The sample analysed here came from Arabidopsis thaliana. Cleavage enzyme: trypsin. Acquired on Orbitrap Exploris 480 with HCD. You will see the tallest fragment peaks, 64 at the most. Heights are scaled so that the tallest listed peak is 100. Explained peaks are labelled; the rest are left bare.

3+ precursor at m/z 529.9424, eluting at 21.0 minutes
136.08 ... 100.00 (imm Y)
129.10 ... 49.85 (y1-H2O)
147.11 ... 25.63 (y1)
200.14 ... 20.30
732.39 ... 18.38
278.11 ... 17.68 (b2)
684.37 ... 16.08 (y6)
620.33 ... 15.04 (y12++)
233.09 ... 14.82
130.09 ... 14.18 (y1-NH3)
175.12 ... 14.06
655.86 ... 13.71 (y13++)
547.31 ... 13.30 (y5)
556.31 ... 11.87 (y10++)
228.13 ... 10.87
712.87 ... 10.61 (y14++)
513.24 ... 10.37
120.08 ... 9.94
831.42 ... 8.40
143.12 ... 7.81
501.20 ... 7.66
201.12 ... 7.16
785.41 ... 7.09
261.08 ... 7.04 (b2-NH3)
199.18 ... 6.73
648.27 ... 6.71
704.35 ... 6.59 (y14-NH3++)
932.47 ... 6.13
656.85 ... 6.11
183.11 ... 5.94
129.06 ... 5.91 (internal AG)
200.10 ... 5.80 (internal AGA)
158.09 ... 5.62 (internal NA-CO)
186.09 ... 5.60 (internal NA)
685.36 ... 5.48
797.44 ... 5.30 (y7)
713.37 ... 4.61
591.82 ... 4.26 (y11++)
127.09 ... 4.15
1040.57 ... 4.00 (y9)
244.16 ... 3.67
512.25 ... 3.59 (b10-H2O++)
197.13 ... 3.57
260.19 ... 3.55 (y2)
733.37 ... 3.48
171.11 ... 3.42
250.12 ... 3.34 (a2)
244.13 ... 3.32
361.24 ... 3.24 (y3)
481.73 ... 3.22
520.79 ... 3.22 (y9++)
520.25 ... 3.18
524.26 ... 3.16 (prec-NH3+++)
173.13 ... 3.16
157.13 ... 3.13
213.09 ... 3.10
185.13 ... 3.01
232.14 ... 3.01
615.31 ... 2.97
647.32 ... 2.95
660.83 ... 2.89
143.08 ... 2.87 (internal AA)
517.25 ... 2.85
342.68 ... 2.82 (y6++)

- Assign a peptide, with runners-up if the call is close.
  YNAGAADKIHGETLK [high]